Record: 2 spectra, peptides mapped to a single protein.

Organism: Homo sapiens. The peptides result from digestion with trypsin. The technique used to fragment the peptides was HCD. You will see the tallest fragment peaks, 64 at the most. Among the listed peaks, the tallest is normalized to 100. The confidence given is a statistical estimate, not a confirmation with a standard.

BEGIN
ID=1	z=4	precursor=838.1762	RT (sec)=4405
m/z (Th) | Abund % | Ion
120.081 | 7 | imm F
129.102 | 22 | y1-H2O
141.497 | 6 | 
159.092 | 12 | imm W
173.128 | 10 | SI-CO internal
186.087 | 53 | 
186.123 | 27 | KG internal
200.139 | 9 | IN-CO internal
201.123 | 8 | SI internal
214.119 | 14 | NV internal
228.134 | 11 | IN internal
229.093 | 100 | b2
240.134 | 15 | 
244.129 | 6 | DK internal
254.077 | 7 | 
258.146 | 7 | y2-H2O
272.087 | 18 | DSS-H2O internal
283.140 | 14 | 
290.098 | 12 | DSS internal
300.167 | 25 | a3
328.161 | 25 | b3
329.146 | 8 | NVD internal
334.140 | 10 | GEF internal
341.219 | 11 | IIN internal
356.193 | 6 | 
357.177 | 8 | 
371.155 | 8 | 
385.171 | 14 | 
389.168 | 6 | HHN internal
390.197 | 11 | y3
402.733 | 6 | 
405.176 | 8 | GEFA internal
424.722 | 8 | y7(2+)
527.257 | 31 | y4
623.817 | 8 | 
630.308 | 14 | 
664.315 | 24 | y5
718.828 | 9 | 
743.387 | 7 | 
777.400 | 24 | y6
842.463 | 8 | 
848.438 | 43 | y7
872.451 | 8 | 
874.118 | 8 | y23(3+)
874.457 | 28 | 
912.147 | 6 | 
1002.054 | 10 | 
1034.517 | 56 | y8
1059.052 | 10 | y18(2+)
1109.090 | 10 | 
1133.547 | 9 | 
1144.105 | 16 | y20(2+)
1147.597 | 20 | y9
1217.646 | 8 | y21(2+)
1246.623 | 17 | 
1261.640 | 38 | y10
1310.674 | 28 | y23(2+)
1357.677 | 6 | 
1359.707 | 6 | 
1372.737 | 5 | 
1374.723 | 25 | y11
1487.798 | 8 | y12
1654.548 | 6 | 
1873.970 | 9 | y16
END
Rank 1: [+43.0058]-ANVDSSIGEFAVDKGTEVIINLWALHHNEK
How sure: 0.99

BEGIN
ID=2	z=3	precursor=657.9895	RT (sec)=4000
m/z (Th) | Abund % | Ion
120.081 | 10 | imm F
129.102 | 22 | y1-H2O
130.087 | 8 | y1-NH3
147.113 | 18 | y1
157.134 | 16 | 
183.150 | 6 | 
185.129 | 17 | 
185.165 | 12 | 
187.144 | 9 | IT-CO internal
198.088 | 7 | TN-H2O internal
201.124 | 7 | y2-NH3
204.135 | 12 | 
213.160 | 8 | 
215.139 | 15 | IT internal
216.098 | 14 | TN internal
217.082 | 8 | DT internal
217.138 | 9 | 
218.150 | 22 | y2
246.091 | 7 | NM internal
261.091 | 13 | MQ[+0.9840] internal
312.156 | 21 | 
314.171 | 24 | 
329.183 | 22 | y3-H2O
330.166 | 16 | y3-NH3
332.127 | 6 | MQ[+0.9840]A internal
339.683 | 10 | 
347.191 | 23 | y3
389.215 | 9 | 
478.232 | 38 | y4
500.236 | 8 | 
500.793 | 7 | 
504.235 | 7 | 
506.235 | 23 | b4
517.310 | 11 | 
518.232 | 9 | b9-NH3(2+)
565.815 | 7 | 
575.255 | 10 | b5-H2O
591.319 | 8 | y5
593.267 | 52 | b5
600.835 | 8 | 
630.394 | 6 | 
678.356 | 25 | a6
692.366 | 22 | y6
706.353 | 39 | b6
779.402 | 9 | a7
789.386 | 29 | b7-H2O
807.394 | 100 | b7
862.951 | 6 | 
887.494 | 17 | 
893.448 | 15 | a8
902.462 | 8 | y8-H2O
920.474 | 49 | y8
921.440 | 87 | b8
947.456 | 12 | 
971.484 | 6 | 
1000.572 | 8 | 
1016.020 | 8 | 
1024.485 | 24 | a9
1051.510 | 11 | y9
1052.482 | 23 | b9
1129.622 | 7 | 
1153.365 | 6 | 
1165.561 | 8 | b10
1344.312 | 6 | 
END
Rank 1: FRSDSITNMLDTLMQ[+0.9840]AK
How sure: 0.99

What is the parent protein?
Steroid 17-alpha-hydroxylase/17,20 lyase (CYP17A1, P05093).

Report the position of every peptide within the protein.
FRSDSITNMLDTLMQAK (254-270), ANVDSSIGEFAVDKGTEVIINLWALHHNEK (375-404).

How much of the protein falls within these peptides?
47 of its 508 residues (9%).